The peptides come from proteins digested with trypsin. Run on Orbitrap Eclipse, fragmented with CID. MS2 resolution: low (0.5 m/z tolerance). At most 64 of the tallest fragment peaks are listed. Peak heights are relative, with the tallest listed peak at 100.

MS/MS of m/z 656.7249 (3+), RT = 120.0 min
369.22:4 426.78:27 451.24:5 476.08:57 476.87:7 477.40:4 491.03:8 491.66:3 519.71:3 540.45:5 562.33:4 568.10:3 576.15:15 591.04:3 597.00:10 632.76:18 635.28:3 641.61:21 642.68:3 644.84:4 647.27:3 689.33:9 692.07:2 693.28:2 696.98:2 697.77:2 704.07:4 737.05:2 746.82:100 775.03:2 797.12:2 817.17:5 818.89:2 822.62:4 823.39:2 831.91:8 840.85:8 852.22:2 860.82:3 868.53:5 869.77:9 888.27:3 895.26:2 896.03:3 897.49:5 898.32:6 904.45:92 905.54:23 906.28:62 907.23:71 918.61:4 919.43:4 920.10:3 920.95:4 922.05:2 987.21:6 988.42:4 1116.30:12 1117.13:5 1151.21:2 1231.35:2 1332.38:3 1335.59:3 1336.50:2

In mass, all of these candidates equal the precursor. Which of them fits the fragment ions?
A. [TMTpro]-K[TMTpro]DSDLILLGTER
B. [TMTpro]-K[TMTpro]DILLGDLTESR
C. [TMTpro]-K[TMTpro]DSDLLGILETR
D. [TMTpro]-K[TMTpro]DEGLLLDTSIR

Option: D; peptide: [TMTpro]-K[TMTpro]DEGLLLDTSIR. How many b and y ions does each candidate match? 8 for A, 7 for B, 7 for C and 21 for D.

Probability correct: 99%
Fragment matches: b8 2+ 746.82; y4 476.08; b2 2+ 426.78; b6 2+ 632.76; b5 2+ 576.15; y10 1116.30; b7 2+ 689.33; b10 2+ 840.85; y9 987.21; b11 2+ 897.49; y10 isotope 1117.13; y7 817.17; y6 704.07; y5 591.04; y11 1231.35; b2 852.22